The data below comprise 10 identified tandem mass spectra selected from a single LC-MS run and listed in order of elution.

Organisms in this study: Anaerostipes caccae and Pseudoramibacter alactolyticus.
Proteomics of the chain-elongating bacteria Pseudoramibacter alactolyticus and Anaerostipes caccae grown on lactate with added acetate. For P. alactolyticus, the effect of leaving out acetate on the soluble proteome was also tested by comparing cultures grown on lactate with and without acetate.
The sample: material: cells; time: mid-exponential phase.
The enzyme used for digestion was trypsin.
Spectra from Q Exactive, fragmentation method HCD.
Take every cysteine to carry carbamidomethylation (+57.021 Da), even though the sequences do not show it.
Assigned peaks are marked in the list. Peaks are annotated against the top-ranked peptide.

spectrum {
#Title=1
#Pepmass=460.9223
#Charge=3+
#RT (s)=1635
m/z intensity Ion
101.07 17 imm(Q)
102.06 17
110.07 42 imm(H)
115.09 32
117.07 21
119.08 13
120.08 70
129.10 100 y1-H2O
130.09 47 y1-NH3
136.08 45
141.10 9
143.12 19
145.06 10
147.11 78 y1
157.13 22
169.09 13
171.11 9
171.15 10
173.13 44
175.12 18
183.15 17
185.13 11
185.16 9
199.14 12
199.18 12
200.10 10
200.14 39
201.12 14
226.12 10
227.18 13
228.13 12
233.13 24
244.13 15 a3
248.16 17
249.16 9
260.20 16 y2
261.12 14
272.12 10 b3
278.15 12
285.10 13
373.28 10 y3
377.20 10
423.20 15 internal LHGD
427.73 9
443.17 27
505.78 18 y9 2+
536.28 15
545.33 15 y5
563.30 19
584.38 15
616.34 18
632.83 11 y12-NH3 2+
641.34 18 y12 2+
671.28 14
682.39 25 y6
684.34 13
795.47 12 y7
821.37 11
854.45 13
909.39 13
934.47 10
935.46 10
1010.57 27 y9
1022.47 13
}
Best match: VN(deam)GVSQLHGDILK - almost certain
Modifications: deamidation on N2; Formula: C60H101N17O20; Mass error: +3.0 ppm; Backbone bonds with an ion: 9 of 12

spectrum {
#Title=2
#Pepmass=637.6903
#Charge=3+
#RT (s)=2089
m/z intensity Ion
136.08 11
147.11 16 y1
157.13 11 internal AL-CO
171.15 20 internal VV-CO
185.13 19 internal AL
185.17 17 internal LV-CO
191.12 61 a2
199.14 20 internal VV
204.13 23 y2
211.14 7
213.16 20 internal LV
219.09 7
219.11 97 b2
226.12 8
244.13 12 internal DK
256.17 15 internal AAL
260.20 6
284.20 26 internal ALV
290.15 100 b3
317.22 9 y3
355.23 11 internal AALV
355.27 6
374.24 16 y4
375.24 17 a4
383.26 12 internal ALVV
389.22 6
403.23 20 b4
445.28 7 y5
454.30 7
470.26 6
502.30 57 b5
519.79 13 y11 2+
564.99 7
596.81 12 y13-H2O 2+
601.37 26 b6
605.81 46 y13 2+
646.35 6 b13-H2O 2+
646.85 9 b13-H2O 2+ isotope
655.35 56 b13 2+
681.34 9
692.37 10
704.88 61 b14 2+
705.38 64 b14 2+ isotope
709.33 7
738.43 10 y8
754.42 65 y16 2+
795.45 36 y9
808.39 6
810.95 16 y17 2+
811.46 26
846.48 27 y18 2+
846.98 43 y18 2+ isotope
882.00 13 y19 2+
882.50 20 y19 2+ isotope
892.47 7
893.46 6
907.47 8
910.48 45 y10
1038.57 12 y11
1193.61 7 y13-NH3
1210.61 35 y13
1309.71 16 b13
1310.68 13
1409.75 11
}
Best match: FAALVVVGDKN(deam)GHVGAGLGK selected as M+1 - highly likely
Modifications: deamidation on N11; Formula: C86H140N24O25; Backbone bonds with an ion: 18 of 19

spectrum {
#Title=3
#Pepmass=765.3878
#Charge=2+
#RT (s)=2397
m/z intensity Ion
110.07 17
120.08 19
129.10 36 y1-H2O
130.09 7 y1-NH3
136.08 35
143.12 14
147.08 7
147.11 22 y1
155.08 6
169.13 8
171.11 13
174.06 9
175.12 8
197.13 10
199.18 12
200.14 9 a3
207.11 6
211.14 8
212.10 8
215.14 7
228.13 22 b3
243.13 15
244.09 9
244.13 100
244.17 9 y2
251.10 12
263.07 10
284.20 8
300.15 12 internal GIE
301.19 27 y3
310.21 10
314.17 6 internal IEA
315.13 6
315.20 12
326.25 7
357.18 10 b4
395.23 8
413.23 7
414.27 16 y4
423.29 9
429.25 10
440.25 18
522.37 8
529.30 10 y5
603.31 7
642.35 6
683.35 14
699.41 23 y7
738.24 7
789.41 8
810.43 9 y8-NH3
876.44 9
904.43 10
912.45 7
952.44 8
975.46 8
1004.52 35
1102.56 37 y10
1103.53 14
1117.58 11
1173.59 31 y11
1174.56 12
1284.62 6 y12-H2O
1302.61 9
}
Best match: GGIEAGW(diox)QGLDIGPK - highly likely
Modifications: dioxidation on W7; Formula: C67H104N18O23; Mass error: +5.8 ppm; Backbone bonds with an ion: 9 of 14

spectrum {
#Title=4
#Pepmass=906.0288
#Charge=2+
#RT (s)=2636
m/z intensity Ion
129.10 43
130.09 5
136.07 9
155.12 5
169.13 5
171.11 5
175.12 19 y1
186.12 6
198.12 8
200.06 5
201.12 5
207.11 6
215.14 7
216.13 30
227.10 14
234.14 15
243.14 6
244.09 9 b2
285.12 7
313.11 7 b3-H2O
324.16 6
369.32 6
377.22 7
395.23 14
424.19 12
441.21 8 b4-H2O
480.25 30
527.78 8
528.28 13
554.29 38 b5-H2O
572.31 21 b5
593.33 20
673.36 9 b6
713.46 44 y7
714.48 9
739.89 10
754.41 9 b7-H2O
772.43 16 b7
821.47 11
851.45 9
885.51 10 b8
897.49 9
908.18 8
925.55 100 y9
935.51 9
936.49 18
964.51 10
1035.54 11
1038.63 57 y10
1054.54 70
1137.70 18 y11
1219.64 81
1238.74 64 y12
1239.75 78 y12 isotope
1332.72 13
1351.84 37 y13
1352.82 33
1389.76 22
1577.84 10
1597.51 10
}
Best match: ENSKITVIPDGVAVIVR selected as M+1 - almost certain
Modifications: none; Formula: C80H140N22O25; Backbone bonds with an ion: 8 of 16

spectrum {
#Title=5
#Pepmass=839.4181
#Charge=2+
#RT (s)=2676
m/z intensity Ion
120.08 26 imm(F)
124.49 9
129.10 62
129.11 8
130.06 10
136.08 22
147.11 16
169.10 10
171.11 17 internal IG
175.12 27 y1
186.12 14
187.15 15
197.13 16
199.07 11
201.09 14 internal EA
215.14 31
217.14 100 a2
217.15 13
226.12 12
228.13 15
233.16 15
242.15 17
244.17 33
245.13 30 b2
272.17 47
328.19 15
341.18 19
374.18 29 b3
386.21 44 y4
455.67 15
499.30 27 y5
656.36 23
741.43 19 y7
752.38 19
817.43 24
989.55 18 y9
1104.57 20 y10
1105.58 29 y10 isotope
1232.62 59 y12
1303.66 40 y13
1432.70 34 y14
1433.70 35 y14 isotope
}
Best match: MIEAGADTFIEIGPGR selected as M+1 - almost certain
Modifications: none; Formula: C73H117N19O24S; Backbone bonds with an ion: 9 of 15

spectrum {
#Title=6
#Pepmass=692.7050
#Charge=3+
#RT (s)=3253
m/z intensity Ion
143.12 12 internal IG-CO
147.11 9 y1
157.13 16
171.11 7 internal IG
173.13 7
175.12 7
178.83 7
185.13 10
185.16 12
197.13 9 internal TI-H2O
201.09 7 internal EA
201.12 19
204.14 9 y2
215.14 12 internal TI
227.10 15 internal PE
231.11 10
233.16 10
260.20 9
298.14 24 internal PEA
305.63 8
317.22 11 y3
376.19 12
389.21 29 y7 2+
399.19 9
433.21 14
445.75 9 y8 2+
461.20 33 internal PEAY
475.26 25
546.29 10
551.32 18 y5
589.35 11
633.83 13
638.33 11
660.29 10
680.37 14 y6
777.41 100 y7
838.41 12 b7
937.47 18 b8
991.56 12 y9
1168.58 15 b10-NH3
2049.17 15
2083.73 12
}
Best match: FNKIYGDVFTIPEAYIGK selected as M+1 - almost certain
Modifications: none; Formula: C100H147N21O27; Backbone bonds with an ion: 10 of 17

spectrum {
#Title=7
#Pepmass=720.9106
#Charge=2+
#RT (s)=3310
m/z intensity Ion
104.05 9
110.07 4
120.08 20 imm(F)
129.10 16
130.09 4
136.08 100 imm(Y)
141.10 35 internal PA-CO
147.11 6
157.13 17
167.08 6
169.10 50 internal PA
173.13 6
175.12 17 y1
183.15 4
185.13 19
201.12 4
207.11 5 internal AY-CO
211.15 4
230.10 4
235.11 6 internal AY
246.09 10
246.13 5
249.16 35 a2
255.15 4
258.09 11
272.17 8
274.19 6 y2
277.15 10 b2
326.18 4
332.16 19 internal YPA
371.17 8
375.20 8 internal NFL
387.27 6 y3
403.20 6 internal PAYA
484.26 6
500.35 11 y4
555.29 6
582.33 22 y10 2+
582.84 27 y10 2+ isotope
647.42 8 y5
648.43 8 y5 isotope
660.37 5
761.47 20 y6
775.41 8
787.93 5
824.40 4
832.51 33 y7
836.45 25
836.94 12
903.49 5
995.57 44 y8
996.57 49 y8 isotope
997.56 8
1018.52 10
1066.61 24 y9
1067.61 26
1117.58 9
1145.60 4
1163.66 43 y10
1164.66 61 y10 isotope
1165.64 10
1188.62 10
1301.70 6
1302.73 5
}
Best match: IYPAYANFLLVR selected as M+1 - almost certain
Modifications: none; Formula: C71H106N16O16; Backbone bonds with an ion: 10 of 11

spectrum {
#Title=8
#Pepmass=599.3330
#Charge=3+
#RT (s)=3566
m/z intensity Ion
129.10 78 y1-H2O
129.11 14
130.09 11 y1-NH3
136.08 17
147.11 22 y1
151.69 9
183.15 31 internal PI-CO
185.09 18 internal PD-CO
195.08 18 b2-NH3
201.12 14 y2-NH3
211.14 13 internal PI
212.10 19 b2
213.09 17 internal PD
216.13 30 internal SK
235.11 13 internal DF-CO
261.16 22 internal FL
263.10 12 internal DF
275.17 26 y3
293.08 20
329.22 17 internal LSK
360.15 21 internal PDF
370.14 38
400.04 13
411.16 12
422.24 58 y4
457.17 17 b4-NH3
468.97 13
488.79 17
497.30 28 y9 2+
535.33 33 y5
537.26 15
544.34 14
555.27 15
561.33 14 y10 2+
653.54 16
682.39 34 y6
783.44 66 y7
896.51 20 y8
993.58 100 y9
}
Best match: NPDFLSKPITFIFGAK selected as M+1 - almost certain
Modifications: none; Formula: C87H131N19O22; Backbone bonds with an ion: 10 of 15

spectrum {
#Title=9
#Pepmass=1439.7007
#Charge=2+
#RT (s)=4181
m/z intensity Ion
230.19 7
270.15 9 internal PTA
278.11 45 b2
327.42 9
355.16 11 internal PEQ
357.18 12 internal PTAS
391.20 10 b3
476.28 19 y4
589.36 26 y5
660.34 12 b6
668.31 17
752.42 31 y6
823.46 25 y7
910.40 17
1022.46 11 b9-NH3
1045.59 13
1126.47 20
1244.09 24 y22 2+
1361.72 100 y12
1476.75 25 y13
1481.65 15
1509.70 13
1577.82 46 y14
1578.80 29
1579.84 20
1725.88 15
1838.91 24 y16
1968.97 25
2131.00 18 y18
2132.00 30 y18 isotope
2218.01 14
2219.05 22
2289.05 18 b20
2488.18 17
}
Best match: YNIPTASYENFTDPEQALAYLETVK selected as M+1 - highly likely; or YNIPTASYEN(deam)FTDPEQALAYLETVK - less likely
Either deamidation, or the instrument picked a heavier isotope.
Modifications: none; Formula: C131H193N29O44; Backbone bonds with an ion: 12 of 24

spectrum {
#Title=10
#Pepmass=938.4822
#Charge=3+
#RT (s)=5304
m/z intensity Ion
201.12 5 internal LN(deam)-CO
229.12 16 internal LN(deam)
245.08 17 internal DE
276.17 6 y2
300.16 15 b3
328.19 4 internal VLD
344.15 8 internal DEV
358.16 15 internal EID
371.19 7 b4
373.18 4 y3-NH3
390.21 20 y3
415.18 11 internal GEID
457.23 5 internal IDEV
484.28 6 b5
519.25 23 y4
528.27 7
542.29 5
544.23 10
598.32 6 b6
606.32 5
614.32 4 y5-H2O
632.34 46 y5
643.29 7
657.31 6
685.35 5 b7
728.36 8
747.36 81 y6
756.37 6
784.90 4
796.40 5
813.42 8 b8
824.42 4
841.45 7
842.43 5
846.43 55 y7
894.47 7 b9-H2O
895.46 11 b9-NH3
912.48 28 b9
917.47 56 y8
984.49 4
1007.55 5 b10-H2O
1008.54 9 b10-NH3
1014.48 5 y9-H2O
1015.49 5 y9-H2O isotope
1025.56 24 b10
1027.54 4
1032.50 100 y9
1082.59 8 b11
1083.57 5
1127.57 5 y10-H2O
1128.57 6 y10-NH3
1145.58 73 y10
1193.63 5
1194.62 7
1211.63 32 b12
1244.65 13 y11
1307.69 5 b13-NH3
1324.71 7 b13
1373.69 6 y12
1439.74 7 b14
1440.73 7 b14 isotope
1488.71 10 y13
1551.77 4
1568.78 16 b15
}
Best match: ALN(deam)ALNSQVLGEIDEVLDAVDLENTR selected as M+1 - highly likely
Modifications: deamidation on N3; Formula: C119H198N32O46; Backbone bonds with an ion: 22 of 25